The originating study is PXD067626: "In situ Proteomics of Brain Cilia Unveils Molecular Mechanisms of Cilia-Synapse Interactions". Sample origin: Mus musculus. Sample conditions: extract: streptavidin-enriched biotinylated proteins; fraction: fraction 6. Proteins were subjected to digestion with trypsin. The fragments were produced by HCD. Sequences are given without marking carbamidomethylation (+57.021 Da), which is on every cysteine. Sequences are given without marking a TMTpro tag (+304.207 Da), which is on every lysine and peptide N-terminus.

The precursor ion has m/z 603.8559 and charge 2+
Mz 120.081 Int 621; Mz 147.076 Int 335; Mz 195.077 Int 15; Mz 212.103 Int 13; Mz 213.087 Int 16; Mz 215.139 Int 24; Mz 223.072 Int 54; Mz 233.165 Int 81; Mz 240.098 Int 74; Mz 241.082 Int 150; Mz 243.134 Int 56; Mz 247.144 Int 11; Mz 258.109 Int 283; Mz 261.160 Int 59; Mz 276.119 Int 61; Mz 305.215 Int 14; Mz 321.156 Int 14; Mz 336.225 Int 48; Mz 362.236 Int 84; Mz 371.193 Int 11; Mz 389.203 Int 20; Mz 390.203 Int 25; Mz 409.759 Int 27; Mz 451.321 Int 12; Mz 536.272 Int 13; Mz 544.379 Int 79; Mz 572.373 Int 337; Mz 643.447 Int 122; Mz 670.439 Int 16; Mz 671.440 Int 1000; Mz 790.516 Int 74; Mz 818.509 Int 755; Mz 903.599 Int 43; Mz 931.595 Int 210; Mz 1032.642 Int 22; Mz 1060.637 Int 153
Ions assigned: y(1) +Q = 147.076, y(2) +E = 276.119, y(3) +L = 389.203, y(4) +F = 536.272, b(1) +G = 362.236, b(3) +PL = 572.373, b(4) +V = 671.440, b(5) +F = 818.509, b(6) +L = 931.595, b(7) +E = 1060.637, y(2)-H2O = 258.109, y(3)-H2O = 371.193, a(3) = 544.379, a(4) = 643.447, a(5) = 790.516, a(6) = 903.599, a(7) = 1032.642, internal LE-CO = 215.139, internal FL-CO = 233.165, internal LE = 243.134, internal VF = 247.144, internal FL = 261.160, internal FLE = 390.203, imm(F) = 120.081, cleaved tag = 305.215
Suggested sequence: GPLVFLEQ
Estimated confidence: 0.99
Modified residues: only the fixed ones
Molecular formula: C51[13C]7H92N10[15N]2O15
Explained intensity: 91%
Source protein: Serine--tRNA ligase, cytoplasmic (Sars1, P26638)
Location: 198-205
Organism: Mus musculus